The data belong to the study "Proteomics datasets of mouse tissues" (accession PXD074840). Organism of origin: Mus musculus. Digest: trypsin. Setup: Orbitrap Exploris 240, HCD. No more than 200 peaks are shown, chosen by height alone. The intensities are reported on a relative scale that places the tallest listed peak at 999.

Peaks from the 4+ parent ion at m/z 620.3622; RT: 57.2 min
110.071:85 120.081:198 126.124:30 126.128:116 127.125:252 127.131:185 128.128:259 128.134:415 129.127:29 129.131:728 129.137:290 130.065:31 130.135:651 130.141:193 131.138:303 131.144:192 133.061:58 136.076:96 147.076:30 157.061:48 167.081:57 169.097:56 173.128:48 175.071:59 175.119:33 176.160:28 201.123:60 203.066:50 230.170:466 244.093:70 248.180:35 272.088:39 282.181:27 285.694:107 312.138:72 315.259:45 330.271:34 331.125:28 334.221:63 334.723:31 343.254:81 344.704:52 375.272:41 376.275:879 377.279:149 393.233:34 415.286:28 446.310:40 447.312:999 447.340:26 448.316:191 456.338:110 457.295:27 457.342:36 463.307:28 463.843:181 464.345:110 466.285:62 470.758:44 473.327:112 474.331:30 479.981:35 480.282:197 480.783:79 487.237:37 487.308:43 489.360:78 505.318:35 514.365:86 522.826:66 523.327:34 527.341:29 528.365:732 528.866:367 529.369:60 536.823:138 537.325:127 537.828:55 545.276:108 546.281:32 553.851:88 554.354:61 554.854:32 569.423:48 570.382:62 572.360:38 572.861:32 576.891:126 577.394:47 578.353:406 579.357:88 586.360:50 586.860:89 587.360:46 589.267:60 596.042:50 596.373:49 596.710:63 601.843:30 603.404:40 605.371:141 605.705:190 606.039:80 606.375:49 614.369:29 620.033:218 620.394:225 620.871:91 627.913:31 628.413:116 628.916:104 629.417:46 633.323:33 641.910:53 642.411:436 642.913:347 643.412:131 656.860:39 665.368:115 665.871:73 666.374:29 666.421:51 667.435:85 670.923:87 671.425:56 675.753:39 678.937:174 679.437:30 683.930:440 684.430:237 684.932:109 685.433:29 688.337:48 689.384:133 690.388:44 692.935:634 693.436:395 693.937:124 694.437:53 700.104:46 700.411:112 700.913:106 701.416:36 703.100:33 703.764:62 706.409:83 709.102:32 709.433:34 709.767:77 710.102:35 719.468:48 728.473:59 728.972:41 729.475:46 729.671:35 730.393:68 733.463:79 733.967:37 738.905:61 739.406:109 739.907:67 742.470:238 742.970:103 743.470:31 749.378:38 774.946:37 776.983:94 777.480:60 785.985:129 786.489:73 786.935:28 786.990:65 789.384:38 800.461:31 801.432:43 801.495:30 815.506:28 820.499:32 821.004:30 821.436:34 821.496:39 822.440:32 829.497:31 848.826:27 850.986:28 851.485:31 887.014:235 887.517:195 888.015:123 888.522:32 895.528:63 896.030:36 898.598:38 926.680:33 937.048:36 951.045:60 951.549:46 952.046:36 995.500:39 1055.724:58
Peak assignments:
ion	m/z
y1	376.275
y2	447.312
y3	578.353
y4	706.409
y5	821.436
y7	995.500
b1	343.254
b2	456.338
b3	569.423
b4	926.680
b4(2+)	463.843
b5	1055.724
b5(2+)	528.365
b6(2+)	576.891
b7(2+)	642.411
b8(2+)	692.935
b9(2+)	742.470
b10(2+)	785.985
b11(2+)	829.497
b12(2+)	887.014
b13(2+)	951.045
y4-NH3	689.384
b8-H2O(2+)	683.930
b9-H2O(2+)	733.463
b10-H2O(2+)	776.983
b11-H2O(2+)	820.499
a1	315.259
int(SS-CO)	147.076
int(SS-H2O)	157.061
int(TV-CO)	173.128
int(SS)	175.071
int(TV)	201.123
int(SD)	203.066
int(DQ)	244.093
int(SDQ)	331.125
int(K(tmt)E)	487.308
tag ion	230.170
reporter ion	126.124
reporter ion	126.128
reporter ion	127.125
reporter ion	127.131
reporter ion	128.128
reporter ion	128.134
reporter ion	129.127
reporter ion	129.131
reporter ion	129.137
reporter ion	130.135
reporter ion	130.141
reporter ion	131.138
reporter ion	131.144
y1 isotope	377.279
y2 isotope	448.316
b2 isotope	457.342
b4(2+) isotope	464.345
b5(2+) isotope	528.866
b5(2+) 2nd isotope	529.369
b6(2+) isotope	577.394
y3 isotope	579.357
b7(2+) isotope	642.913
b7(2+) 2nd isotope	643.412
b8-H2O(2+) isotope	684.430
b8-H2O(2+) 2nd isotope	684.932
b8-H2O(2+) 3rd isotope	685.433
y4-NH3 isotope	690.388
b8(2+) isotope	693.436
b8(2+) 2nd isotope	693.937
b8(2+) 3rd isotope	694.437
b9-H2O(2+) isotope	733.967
b9(2+) isotope	742.970
b9(2+) 2nd isotope	743.470
b10-H2O(2+) isotope	777.480
b10(2+) isotope	786.489
b10(2+) 2nd isotope	786.990
b11-H2O(2+) isotope	821.004
y5 isotope	822.440
b12(2+) isotope	887.517
b12(2+) 2nd isotope	888.015
b12(2+) 3rd isotope	888.522
b13(2+) isotope	951.549
b13(2+) 2nd isotope	952.046
Top candidate: (tmt)-LLLK(tmt)EPMTVSSDQMAK(tmt)
Estimated confidence: 99%
PTMs: a TMT 6/10/11-plex tag on the N-terminus, a TMT 6/10/11-plex tag on K4 and a TMT 6/10/11-plex tag on K16
Chemical formula: C101[13C]12H195N22[15N]3O31S2
Monoisotopic mass: 2477.4206 Da
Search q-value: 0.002
Protein's organism: Mus musculus